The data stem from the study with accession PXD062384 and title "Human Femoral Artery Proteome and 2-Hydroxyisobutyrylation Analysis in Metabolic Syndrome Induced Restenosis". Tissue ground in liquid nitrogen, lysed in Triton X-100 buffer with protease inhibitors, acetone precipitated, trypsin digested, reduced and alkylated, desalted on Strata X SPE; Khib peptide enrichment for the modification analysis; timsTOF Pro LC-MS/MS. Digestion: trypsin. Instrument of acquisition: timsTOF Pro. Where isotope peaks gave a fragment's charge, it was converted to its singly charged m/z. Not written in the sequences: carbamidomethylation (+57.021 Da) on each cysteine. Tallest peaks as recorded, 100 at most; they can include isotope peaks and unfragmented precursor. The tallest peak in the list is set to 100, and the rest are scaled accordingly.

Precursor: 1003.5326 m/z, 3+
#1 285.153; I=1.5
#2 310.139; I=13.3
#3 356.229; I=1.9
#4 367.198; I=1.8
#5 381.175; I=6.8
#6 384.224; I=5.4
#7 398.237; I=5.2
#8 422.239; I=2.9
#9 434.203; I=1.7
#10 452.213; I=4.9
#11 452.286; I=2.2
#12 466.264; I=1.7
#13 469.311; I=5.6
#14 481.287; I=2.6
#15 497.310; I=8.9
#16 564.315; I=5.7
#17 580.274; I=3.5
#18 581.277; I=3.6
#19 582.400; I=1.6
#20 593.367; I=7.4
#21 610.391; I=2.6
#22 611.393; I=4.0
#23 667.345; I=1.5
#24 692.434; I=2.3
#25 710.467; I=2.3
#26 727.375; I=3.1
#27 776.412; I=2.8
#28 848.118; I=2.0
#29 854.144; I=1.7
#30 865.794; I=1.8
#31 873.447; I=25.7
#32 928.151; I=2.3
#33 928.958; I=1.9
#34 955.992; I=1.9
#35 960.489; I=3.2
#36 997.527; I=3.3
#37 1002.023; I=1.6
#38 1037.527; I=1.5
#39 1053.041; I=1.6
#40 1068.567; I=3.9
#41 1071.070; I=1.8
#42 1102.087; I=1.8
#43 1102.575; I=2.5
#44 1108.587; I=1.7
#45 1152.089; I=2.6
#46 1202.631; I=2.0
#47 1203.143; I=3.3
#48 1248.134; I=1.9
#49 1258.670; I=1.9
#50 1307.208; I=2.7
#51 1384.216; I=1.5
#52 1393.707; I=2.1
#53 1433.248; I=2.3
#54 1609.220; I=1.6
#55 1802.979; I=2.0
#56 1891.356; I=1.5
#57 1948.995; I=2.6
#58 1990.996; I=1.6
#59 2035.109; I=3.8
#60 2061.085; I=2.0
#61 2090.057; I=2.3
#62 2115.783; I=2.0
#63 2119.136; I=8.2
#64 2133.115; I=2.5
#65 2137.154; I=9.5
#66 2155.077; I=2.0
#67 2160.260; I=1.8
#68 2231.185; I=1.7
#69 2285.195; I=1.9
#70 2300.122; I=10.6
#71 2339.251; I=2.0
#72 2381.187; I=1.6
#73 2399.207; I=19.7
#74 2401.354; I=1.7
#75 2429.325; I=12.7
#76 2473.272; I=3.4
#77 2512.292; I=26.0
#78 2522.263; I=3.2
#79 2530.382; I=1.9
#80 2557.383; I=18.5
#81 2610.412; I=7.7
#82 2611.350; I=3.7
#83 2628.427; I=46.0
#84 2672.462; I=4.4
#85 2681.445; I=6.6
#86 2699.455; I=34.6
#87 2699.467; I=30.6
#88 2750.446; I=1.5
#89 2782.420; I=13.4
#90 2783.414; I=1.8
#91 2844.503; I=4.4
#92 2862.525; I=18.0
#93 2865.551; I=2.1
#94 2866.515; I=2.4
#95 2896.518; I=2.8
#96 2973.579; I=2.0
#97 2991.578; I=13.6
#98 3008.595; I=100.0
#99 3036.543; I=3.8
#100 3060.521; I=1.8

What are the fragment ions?
y2 (310.139), y3 (381.175), y4 (452.213), y5 (580.274), y8 (873.447), y16 2+ (928.958), y20 (2300.122), y21 (2399.207), y22 (2512.292), y23 (2611.350), y25 (2782.420), b4 (398.237), b5 (497.310), b6 (610.391), b18 (2035.109), b19 2+ (1068.567), b22 (2429.325), b23 (2557.383), b24 (2628.427), b25 (2699.455), b26 (2862.525), y4-H2O (434.203), y21-H2O (2381.187), y22-NH3 2+ (1248.134), b6-NH3 (593.367), b7-NH3 (692.434), b19-NH3 (2119.136), b20-NH3 2+ (1108.587), b24-H2O (2610.412), b25-H2O (2681.445), b26-H2O (2844.503), a5 (469.311), a6 (582.400), precursor-H2O 3+ (997.527), precursor (3008.595), int. LGNV (384.224), int. PPVQ (422.239), int. PPVQAA (564.315), y25 M+1 (2783.414)

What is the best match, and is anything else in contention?
LLGNVLVCVLAHHFGKEFTPPVQAAYQ
How sure: firm, 99%